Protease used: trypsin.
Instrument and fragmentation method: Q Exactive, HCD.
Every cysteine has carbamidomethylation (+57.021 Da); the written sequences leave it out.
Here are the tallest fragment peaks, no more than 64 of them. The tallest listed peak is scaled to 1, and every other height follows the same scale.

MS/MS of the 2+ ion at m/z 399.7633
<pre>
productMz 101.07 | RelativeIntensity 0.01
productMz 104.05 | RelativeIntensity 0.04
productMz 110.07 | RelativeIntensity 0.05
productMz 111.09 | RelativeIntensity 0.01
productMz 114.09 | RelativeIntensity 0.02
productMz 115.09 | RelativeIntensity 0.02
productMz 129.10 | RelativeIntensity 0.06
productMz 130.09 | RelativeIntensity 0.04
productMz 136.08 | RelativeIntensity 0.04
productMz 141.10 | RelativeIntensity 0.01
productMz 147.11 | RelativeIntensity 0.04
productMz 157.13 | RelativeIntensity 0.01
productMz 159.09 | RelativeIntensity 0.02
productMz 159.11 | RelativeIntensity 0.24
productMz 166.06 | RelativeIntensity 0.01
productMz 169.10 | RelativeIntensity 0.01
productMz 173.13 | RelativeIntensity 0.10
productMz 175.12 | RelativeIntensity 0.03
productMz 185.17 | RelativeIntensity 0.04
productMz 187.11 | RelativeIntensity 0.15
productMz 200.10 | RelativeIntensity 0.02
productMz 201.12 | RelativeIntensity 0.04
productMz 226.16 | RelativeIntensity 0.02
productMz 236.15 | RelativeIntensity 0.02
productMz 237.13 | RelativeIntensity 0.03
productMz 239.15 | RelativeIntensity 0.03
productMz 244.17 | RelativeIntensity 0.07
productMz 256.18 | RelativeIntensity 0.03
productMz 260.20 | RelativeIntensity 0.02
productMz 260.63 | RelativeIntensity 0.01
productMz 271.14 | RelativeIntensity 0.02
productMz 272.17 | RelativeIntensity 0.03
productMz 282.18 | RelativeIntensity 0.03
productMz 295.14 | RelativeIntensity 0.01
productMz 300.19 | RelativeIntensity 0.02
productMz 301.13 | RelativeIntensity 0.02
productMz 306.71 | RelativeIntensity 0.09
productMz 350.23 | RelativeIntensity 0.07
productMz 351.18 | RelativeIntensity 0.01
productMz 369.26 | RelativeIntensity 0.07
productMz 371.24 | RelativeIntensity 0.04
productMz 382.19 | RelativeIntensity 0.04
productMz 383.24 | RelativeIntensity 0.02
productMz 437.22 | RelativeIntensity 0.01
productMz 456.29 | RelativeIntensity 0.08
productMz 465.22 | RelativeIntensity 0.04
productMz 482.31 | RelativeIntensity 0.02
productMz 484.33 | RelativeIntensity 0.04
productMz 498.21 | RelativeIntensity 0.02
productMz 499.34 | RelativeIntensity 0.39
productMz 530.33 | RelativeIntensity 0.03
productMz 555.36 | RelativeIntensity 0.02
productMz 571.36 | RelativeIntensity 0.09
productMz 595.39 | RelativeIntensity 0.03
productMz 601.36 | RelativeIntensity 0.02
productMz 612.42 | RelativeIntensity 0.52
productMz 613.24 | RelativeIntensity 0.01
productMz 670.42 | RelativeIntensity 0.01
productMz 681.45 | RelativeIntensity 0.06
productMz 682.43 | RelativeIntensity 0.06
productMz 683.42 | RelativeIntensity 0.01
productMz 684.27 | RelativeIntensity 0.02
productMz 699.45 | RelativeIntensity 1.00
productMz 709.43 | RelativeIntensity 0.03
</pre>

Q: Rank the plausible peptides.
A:
#1 VSLVRPK: 0.99

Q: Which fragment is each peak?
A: y1 +K = 147.11, y2 +P = 244.17, y4 +VR = 499.34, y5 +L = 612.42, y5 2+ = 306.71, y6 +S = 699.45, y6 2+ = 350.23, b2 +VS = 187.11, b3 +L = 300.19, b5 +VR = 555.36, y1-H2O = 129.10, y1-NH3 = 130.09, y2-H2O = 226.16, y3-NH3 = 383.24, y5-NH3 = 595.39, y6-H2O = 681.45, y6-NH3 = 682.43, b2-H2O = 169.10, b3-H2O = 282.18, a2 = 159.11, int. SL-CO = 173.13, int. SL = 201.12, int. VR = 256.18, int. LVR = 369.26, int. SLVR = 456.29

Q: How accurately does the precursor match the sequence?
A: The calculated m/z comes out at 399.7634, for an error of -0.3 ppm.

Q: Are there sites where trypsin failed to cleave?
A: None present.